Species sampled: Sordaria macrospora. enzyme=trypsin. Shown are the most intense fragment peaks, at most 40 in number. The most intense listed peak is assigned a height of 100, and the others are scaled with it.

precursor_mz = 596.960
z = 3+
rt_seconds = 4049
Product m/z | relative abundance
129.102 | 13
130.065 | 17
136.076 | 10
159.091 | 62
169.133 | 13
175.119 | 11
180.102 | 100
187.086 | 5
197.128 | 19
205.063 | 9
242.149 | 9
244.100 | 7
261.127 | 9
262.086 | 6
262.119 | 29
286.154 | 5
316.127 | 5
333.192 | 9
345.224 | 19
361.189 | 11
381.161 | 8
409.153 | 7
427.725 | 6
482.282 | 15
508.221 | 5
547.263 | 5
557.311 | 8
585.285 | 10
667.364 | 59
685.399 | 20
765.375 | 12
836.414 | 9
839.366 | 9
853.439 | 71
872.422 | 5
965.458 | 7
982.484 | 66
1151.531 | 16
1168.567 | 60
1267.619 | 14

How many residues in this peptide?
The peptide has 15 residues.

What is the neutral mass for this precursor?
1787.858 Da, i.e. (m/z − 1.00728) × 3.

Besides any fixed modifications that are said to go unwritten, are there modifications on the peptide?
Yes, this peptide has oxidation on M2.

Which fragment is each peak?
y1 (175.119) | y3 (345.224) | y4 (482.282) | y6 (667.364) | y7 (853.439) | y8 (982.484) | y9 (1168.567) | y10 (1267.619) | b2 (261.127) | y7-NH3 (836.414) | y8-NH3 (965.458) | y9-NH3 (1151.531) | b2-CH4SO (197.128) | b6-CH4SO (557.311) | M[+15.9949]G internal (205.063) | M[+15.9949]GG internal (262.086) | GGF internal (262.119) | VW internal (286.154) | WE internal (316.127) | GGFV internal (361.189) | M[+15.9949]GGF internal (409.153) | W immonium (159.091)

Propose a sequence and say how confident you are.
#1 LM[+15.9949]GGFVWEWANHGLR (prob. 99%)